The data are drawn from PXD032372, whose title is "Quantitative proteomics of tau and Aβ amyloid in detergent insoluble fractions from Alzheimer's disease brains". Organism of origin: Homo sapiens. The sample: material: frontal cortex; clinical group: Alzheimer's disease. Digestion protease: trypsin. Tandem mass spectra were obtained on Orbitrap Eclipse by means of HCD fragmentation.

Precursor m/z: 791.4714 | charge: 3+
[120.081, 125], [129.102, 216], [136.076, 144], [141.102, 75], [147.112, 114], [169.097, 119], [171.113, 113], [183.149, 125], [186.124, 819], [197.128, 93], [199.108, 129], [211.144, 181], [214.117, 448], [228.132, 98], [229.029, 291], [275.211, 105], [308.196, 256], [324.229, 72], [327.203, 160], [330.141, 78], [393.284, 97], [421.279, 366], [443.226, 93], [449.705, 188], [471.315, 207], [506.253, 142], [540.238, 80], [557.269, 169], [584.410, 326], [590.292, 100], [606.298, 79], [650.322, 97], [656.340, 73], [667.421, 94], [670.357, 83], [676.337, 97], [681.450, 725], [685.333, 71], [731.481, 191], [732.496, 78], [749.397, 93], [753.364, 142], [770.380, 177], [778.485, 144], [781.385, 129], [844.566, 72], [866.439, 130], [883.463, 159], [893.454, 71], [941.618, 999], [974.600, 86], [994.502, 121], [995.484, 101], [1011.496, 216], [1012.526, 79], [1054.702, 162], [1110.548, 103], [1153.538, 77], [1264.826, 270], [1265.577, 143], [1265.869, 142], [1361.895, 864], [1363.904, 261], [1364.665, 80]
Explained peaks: 147.11 [y1] | 275.21 [y2] | 584.41 [y5] | 731.48 [y6] | 844.57 [y7] | 941.62 [y8] | 471.32 [y8²⁺] | 1054.70 [y9] | 1264.83 [y11] | 1361.90 [y12] | 681.45 [y12²⁺] | 214.12 [b2] | 327.20 [b3] | 656.34 [b6] | 770.38 [b7] | 883.46 [b8] | 129.10 [y1-H2O] | 866.44 [b8-NH3] | 994.50 [b9-NH3] | 186.12 [a2] | 183.15 [internal PI-CO] | 197.13 [internal PV] | 211.14 [internal PI] | 308.20 [internal PPI] | 324.23 [internal PII] | 330.14 [internal NSQ] | 421.28 [internal PPII] | 443.23 [internal LNSQ] | 667.42 [internal PLFPVI] | 120.08 [F immonium]
Proposed sequence: NVLNSQNLQPPIIPLFPVIKK [0.99]
Modified residues: none; Molecular formula: C112H186N28O28; Calculated monoisotopic mass: 2371.3991 Da; Intensity explained: 66%; From protein: Rap guanine nucleotide exchange factor 2 (RAPGEF2, Q9Y4G8); Location: 855-875; Precursor neutral mass: 2371.392 Da